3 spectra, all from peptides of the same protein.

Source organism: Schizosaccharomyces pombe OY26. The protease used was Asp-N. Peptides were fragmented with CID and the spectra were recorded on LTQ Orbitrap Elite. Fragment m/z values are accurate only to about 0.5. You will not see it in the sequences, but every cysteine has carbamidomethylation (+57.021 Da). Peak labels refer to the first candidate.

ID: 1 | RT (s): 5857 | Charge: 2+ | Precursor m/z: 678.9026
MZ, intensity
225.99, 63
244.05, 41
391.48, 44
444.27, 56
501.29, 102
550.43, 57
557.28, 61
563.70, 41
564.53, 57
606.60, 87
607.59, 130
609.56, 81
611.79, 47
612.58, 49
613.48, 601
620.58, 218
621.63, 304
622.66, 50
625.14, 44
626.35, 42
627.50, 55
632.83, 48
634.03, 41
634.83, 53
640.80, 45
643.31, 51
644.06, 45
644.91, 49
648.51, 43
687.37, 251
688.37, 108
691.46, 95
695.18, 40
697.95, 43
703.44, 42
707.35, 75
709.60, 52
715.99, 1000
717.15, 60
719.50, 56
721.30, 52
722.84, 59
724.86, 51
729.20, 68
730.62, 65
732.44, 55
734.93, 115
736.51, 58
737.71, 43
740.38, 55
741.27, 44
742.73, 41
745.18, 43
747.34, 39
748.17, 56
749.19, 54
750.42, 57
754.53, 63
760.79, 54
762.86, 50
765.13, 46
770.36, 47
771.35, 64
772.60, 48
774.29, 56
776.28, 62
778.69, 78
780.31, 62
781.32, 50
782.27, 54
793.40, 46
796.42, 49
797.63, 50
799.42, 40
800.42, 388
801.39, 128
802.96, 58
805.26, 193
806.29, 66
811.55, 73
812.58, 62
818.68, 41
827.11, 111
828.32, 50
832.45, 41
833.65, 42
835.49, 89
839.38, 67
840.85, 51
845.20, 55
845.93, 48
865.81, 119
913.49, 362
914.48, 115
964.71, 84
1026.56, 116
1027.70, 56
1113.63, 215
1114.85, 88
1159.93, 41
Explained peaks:
501.29: y4
687.37: y5 +W
800.42: y6 +L
913.49: y7 +I
1026.56: y8 +I
1113.63: y9 +S
621.63: y10^2 +K
244.05: b2 +DK
444.27: b4 +SI
557.28: b5 +I
225.99: b2-H2O
839.38: b7-NH3
688.37: y5 isotope
801.39: y6 isotope
914.48: y7 isotope
1027.70: y8 isotope
Sequence: DKSIILWNLVR
Confidence: 99%
Not ruled out: -

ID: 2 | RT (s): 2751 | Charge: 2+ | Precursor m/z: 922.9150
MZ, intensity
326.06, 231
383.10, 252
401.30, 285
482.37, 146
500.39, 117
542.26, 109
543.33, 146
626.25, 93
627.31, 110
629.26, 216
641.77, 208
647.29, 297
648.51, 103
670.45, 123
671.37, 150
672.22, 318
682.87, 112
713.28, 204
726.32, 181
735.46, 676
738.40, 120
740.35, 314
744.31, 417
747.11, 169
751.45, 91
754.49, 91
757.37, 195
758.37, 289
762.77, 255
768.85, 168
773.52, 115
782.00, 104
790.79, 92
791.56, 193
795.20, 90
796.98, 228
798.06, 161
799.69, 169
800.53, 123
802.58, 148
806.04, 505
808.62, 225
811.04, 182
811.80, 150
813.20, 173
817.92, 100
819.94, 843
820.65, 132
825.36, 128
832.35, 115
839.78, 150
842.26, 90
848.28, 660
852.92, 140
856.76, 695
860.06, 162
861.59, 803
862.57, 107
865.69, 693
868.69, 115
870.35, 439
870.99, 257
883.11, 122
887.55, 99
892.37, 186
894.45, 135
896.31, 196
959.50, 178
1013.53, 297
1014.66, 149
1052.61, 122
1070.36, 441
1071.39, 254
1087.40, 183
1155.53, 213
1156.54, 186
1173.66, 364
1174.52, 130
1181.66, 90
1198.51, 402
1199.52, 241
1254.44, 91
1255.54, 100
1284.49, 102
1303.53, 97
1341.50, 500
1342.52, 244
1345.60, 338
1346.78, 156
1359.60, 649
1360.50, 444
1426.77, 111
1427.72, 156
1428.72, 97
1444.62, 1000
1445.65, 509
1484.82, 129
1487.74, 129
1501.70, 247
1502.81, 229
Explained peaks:
401.30: y4
500.39: y5 +V
647.29: y6 +F
1013.53: y9 +THQ
1173.66: y10 +C
1359.60: y12 +GE
1487.74: y13 +K
744.31: y13^2
865.69: y15^2 +LE
543.33: b5
672.22: b6 +E
832.35: b7 +C
1070.36: b9 +TH
1198.51: b10 +Q
1345.60: b11 +F
1444.62: b12 +V
1501.70: b13 +G
819.94: b14^2 +H
870.35: b15^2 +T
629.26: y6-H2O
757.37: y7-H2O
758.37: y7-NH3
894.45: y8-H2O
1155.53: y10-H2O
1014.66: y9 isotope
1071.39: b9 isotope
1156.54: y10-H2O isotope
1174.52: y10 isotope
1199.52: b10 isotope
1346.78: b11 isotope
1360.50: y12 isotope
1445.65: b12 isotope
1502.81: b13 isotope
Sequence: DLEKGECTHQFVGHTS
Confidence: 99%
Not ruled out: -

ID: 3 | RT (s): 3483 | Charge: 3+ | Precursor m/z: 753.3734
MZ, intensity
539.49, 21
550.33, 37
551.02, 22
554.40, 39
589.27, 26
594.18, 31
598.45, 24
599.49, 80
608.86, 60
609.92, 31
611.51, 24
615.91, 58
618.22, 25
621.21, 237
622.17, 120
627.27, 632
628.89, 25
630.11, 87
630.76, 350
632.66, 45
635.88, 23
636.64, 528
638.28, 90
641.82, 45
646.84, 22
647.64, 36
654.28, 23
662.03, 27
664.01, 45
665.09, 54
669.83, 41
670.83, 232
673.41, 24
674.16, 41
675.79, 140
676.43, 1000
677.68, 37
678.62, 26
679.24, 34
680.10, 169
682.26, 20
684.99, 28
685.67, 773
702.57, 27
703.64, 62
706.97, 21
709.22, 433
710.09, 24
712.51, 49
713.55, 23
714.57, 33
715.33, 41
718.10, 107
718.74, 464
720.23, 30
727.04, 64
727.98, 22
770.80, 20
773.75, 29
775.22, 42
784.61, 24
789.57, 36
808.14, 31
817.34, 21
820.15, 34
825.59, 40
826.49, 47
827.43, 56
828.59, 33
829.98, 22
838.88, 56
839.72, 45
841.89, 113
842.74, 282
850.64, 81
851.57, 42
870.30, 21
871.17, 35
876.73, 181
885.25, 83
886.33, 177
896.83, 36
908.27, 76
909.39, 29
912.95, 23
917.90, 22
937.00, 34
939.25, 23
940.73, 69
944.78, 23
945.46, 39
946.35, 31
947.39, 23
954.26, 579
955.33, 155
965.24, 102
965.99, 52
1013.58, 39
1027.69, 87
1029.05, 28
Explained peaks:
965.24: y17^2
841.89: b15^2
885.25: b16^2 +S
954.26: b17^2 +H
636.64: b17^3
1027.69: b18^2 +F
718.74: b19^3 +V
685.67: b18^3 or b12-H2O^2
Sequence: DDVNYGVAQRRLTGHSHFVS
Confidence: 98%
Not ruled out: -

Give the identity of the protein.
Small ribosomal subunit protein RACK1 (cpc2, Q10281).

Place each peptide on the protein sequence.
DKSIILWNLVR (37-47), DDVNYGVAQRRLTGHSHFVS (48-67), DLEKGECTHQFVGHTS (91-106).

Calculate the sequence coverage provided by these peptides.
Residue count: 47 covered of 314 total (15%).